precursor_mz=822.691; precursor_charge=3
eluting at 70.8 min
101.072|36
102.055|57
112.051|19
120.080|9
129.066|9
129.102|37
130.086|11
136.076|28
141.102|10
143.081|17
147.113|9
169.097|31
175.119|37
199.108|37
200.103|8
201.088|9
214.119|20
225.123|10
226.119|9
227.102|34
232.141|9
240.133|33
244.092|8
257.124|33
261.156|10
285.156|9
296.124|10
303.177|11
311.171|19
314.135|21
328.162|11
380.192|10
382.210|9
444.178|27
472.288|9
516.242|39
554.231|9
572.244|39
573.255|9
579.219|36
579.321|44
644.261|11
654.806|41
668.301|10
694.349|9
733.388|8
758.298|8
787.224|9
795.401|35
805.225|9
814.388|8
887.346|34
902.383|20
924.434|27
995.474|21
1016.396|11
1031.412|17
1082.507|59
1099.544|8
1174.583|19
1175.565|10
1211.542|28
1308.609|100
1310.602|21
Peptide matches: {"(cam)-AQANSDNEEAAPESAETDYLAGR": 0.85, "another sequence or form": 0.15}
Mods: carbamidomethylation on the N-terminus
Molecular formula: C99H152N30O44
Cleavages seen: 18 of 22
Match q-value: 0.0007
Protein's organism: Chlorella vulgaris
Order not shown by the fragments: N4-D6, Y19-L20
What each peak is: 101.072 -> a1, 102.055 -> Imm-E, 129.066 -> b1, 136.076 -> Imm-Y, 141.102 -> int. AP-CO, 143.081 -> int. AA, 169.097 -> int. AP, 175.119 -> y1, 199.108 -> int. PE-CO, 200.103 -> int. QA, 201.088 -> int. EA, 227.102 -> int. PE, 232.141 -> y2, 240.133 -> int. AAP, 244.092 -> int. NE, 257.124 -> b2, 296.124 -> int. PES-H2O, 303.177 -> y3, 314.135 -> int. PES, 328.162 -> b3, 579.321 -> y5, 644.261 -> b6, 654.806 -> y12^2, 694.349 -> y6, 758.298 -> b7, 795.401 -> y7, 887.346 -> b8, 924.434 -> y8, 995.474 -> y9, 1016.396 -> b9, 1082.507 -> y10, 1211.542 -> y11, 1308.609 -> y12

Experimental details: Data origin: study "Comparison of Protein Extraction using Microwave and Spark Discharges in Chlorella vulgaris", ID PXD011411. Biological source: Chlorella vulgaris. Experimental condition: material: whole cells; treatment: spark discharge; extract: pellet; time: directly processed. The proteins underwent trypsin digestion. Data were collected with HCD fragmentation on Q Exactive.